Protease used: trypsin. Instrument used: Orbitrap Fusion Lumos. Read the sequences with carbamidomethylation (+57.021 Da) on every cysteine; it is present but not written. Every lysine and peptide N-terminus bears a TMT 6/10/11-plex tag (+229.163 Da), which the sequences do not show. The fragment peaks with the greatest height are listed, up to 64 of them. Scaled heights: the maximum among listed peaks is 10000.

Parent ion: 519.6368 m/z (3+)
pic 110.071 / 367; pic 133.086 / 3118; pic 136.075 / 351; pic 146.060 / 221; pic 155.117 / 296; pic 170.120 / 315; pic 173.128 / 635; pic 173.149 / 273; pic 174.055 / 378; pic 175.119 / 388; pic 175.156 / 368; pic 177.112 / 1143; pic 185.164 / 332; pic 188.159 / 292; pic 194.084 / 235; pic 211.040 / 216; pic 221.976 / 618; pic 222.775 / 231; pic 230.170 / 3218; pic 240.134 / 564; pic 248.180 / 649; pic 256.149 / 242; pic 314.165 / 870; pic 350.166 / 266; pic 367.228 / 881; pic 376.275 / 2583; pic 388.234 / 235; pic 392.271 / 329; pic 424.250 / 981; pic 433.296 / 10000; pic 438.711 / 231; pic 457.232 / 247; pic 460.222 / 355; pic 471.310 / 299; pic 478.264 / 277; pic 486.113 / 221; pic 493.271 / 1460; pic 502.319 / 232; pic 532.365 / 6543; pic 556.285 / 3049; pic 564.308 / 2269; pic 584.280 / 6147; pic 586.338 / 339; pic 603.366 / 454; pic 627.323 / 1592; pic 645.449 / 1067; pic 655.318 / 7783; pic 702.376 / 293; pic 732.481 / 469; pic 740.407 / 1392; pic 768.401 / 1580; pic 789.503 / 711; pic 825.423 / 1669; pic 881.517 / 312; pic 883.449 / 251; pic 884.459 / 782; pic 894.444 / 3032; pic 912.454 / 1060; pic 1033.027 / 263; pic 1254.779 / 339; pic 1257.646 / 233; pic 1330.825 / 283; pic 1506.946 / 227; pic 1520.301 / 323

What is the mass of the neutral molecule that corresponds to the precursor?
It is 1555.889 Da, since (m/z − 1.00728) × 3 gives that value.

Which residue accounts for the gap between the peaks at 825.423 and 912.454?
The observed gap, 87.031, agrees with the residue mass of serine (S), 87.032.

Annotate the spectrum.
376.275 (y1), 433.296 (y2), 532.365 (y3), 645.449 (y4), 732.481 (y5), 789.503 (y6), 367.228 (b1), 424.250 (b2), 584.280 (b3), 655.318 (b4), 768.401 (b5), 825.423 (b6), 912.454 (b7), 894.444 (b7-H2O), 556.285 (a3), 627.323 (a4), 740.407 (a5), 884.459 (a7), 110.071 (H immonium), 230.170 (whole tag)

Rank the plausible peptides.
HGCALGSIVGK
Estimated confidence: 99%
Competing matches: none close

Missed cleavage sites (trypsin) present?
None.

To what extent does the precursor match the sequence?
Expected m/z 519.6376; deviation -1.6 ppm.